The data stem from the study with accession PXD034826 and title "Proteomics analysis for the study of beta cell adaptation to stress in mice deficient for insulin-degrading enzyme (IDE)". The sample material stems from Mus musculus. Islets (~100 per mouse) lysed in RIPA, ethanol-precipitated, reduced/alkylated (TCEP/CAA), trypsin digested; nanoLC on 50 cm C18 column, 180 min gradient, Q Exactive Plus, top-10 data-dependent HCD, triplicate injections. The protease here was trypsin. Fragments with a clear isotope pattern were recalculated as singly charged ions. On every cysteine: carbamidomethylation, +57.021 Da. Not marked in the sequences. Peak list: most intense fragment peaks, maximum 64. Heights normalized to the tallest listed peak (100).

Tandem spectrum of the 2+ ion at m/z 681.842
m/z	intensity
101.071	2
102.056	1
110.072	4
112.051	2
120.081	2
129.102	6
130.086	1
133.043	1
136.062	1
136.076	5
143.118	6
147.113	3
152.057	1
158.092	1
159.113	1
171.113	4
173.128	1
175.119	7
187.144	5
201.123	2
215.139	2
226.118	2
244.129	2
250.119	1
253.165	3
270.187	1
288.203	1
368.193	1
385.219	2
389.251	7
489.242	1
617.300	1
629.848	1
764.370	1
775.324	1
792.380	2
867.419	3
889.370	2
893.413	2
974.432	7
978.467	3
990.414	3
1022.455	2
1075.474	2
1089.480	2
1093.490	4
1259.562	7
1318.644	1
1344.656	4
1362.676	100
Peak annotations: {"y1 +R": 175.119, "y2 +L": 288.203, "y3 +T": 389.251, "y8": 792.380, "y9 +W": 978.467, "y10 +D": 1093.490, "b3 +IRD": 385.219, "b9": 974.432, "b10 +T": 1075.474, "y1-NH3": 158.092, "b2-NH3": 253.165, "b3-NH3": 368.193, "prec": 1362.676}
First choice: IRDWGSGSDTLR
Est. probability: 0.99
Close rivals: nothing close
Calculated monoisotopic mass: 1361.6688 Da; Protein: Sarcoplasmic/endoplasmic reticulum calcium ATPase 3 (Atp2a3, Q64518); Protein's organism: Mus musculus; Observed mass: 1361.669 Da; Order not shown by the fragments: I1-R2, G5-D9